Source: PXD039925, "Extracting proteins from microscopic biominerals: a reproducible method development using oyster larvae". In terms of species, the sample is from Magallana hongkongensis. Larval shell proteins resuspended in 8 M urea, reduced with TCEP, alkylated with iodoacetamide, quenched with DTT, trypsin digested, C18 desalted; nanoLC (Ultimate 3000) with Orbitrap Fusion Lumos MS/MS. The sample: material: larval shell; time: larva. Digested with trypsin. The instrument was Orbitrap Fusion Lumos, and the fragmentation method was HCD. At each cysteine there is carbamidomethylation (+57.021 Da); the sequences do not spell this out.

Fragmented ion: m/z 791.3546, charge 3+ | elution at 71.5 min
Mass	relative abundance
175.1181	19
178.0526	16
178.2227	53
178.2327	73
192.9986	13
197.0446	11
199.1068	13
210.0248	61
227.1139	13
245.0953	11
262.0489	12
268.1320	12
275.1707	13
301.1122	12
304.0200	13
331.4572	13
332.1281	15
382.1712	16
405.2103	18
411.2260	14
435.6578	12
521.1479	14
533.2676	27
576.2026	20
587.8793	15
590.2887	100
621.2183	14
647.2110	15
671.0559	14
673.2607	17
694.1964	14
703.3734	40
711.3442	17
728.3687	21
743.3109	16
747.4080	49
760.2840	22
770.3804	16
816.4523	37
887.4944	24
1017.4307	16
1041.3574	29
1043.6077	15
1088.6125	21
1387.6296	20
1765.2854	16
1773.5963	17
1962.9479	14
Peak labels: PM(+15.99)S internal (332.13); y4 (405.21); y6 (533.27); b7-H2O (576.20); y7 (590.29); y8 (703.37); y9 (816.45); y10 (887.49); b12 (1041.36)
Sequence: GSASSGM(+15.99)SGGMDPM(+15.99)SLALLGGAGNSK, probability 55% / GSASSGMSGGM(+15.99)DPM(+15.99)SLALLGGAGNSK, probability 30%
The fragments leave the site open.
Observed mass: 2371.042 Da